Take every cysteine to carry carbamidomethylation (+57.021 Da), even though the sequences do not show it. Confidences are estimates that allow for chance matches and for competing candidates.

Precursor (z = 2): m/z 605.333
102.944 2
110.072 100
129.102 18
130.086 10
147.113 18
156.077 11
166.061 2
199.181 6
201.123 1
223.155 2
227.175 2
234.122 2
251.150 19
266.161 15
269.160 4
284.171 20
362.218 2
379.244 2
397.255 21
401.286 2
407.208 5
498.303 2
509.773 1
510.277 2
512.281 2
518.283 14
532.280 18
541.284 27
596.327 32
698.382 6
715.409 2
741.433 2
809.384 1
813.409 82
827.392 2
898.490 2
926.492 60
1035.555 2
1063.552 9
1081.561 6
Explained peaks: imm. H (110.07), y(1)-18 (129.10), y(1)-17 (130.09), y(1) (147.11), a(2) (199.18), LH-28 internal (223.16), b(2) (227.18), LH internal (251.15), y(2)-18 (266.16), y(2) (284.17), y(3)-18 (379.24), y(3) (397.26), b(7)^2+ (407.21), b(4) (498.30), y(4) (512.28), b(9)^2+ (532.28), precursor-18^2+ (596.33), b(6) (698.38), y(7)-18 (809.38), b(7) (813.41), y(7) (827.39), b(8) (926.49), a(9) (1035.56), b(9) (1063.55)
Peptide matches:
* LLRDAEDLHK [0.99]
Chemical formula: C52H88N16O17
Cleavages seen: 7 of 9
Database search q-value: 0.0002
Protein match: Apolipoprotein E (NOP53, A0ABI7Y5R7)
Protein positions: 379-388
Taxon: Felis catus

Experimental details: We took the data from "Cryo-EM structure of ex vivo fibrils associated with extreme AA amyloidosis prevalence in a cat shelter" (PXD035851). Sample origin: Felis catus. The sample: strain: domestic short hair; material: kidney; health: AA amyloidosis with renal failure; setting: animal shelter. The proteins had been digested by trypsin. Run on Q Exactive, fragmented with HCD.